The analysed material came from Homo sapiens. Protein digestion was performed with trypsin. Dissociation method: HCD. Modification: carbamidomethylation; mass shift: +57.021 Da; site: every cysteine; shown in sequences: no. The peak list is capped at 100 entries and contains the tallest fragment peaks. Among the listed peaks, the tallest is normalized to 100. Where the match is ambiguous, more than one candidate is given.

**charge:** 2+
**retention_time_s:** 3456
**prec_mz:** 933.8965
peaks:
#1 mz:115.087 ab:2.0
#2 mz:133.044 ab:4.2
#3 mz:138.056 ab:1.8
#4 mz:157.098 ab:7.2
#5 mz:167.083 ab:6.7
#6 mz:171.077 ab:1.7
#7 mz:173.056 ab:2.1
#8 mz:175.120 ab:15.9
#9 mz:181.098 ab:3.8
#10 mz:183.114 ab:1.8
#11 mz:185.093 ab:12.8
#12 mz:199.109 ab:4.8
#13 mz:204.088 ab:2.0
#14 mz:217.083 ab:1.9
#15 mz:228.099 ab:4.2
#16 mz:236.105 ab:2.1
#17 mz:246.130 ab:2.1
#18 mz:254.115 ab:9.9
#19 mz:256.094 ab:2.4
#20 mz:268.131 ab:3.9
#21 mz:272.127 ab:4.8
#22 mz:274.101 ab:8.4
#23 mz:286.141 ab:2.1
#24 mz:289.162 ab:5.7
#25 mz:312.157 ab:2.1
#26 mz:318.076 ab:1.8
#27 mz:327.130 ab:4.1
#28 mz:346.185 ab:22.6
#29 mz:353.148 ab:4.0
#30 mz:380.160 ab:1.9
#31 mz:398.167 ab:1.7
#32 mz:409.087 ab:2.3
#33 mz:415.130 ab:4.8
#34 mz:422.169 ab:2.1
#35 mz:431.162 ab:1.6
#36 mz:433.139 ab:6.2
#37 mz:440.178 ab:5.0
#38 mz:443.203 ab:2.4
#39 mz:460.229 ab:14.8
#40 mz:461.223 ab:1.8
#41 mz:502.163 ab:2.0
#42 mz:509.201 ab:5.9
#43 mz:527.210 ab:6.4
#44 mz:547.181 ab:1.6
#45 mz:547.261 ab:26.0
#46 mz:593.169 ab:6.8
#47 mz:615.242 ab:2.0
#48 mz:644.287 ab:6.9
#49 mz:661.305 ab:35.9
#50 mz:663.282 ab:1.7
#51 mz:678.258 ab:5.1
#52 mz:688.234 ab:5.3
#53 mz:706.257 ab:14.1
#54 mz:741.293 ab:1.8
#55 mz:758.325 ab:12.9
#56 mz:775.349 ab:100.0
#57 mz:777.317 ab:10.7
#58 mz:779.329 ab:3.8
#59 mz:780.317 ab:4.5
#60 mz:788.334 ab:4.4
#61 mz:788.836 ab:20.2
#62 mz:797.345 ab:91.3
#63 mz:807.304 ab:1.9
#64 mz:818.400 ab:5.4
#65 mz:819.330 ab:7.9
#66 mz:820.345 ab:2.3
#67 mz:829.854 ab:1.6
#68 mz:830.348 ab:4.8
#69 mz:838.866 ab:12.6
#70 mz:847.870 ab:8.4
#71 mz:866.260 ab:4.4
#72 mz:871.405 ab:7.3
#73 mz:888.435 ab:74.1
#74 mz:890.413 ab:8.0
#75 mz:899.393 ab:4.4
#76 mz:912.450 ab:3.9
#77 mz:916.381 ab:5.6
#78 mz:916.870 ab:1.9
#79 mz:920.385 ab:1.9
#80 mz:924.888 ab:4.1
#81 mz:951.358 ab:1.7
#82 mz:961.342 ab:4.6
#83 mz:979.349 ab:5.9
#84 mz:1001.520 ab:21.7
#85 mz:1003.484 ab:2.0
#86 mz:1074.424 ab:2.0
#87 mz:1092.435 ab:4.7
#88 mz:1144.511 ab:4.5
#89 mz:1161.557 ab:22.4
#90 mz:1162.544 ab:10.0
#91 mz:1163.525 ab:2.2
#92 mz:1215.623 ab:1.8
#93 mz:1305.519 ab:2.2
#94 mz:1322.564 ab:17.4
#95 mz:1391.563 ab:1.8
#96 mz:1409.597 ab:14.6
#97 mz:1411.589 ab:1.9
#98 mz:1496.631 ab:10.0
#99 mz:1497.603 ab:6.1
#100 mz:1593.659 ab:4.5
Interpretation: GDTPSSCCIIN[+0.9840]NSNGNR (near certain)
Calculated monoisotopic mass: 1865.7632 Da
Share of listed intensity explained: 47%
Organism: Homo sapiens
Precursor neutral mass: 1865.778 Da
Residues the ladder does not order: G1-D2, C7-N11
Fragment annotation: 133.044: immonium C(cam); 157.098: PS-CO internal; 167.083: PS-H2O internal; 173.056: b2; 175.120: y1; 181.098: TP-H2O internal; 185.093: PS internal; 199.109: TP internal; 217.083: DT internal; 254.115: PSS-H2O internal; 256.094: b3-H2O; 268.131: TPS-H2O internal; 272.127: PSS internal; 286.141: TPS internal; 289.162: y2; 346.185: y3; 353.148: b4-H2O; 440.178: b5-H2O; 443.203: y4-NH3; 460.229: y4; 527.210: b6-H2O; 547.261: y5; 661.305: y6; 758.325: y7-H2O; 788.334: y14-H2O 2+; 788.836: y14-NH3 2+; 797.345: y14 2+; 838.866: y15-H2O 2+; 847.870: y15 2+; 871.405: y8-H2O; 924.888: p-H2O 2+; 1322.564: y11; 1409.597: y12; 1496.631: y13